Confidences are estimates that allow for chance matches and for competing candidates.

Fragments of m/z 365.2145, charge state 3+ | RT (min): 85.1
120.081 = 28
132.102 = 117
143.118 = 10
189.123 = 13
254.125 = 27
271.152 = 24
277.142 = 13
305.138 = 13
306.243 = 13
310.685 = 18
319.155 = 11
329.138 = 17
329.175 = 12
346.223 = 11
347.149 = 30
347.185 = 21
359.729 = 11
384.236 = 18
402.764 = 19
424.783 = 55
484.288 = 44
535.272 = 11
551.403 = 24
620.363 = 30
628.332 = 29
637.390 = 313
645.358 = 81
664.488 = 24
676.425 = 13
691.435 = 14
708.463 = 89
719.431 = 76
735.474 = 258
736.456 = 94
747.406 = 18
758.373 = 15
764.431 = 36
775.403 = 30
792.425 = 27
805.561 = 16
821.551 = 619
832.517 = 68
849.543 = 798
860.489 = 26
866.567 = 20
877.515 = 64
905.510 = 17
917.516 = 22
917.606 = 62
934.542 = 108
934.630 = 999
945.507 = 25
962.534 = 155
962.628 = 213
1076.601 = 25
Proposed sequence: QRFGRFLGL
Match confidence: 90%
Modified residues: none; Formula: C51H80N16O11; Calculated monoisotopic mass: 1092.6192 Da; Mass error: +2.2 ppm; Cleavages seen: 4 of 8; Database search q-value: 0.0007; Protein match: Epoxide hydrolase 1 (EPHX1, P07099)
Ion assignments:
120.081 imm F
132.102 y1
189.123 y2
628.332 b5-NH3
645.358 b5
764.431 a6
775.403 b6-NH3
792.425 b6
877.515 a7
905.510 b7
934.542 a8
945.507 b8-NH3
962.534 b8
Apparently also in the isolation window: NRLPRVLIL, charge 3, m/z 365.25; its peaks: b2 271.152, b3 384.236, b5 637.390, b6 736.456, b7 849.543, b8 962.628

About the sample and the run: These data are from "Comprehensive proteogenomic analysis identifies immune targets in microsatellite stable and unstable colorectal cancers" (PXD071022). This one is from Homo sapiens. Sample conditions: material: primary tumor tissue (colon); clinical group: colorectal adenocarcinoma; extract: HLA class I peptides (W6/32 immunoprecipitation). Proteolytic digestion was not part of the sample preparation. The instrument in this experiment was Orbitrap Ascend.